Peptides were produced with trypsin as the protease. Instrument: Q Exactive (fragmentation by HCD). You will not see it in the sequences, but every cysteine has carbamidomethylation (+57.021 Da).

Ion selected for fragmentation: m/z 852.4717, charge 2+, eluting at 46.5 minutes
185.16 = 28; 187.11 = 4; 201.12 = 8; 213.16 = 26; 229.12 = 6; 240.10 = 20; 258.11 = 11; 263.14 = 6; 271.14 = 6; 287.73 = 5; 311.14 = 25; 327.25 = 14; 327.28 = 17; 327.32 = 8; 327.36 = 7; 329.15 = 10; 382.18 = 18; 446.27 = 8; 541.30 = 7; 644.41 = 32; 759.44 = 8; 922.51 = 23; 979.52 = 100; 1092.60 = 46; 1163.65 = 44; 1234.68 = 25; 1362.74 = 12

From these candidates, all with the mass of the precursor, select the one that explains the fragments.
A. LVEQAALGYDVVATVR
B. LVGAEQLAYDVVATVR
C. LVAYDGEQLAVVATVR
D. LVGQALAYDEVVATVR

Pick A, LVEQAALGYDVVATVR. Compare the matched b and y ions: 11 for A, 6 for B, 3 for C and 3 for D.

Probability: 0.99
Peak labels: {"a2": 185.16, "internal-TV": 201.12, "b2": 213.16, "internal-VE": 229.12, "internal-EQ-H2O": 240.10, "internal-EQ": 258.11, "internal-QAA": 271.14, "internal-EQA-H2O": 311.14, "internal-EQA": 329.15, "y4": 446.27, "b5": 541.30, "y6": 644.41, "y7": 759.44, "y8": 922.51, "y9": 979.52, "y10": 1092.60, "y11": 1163.65, "y12": 1234.68, "y13": 1362.74}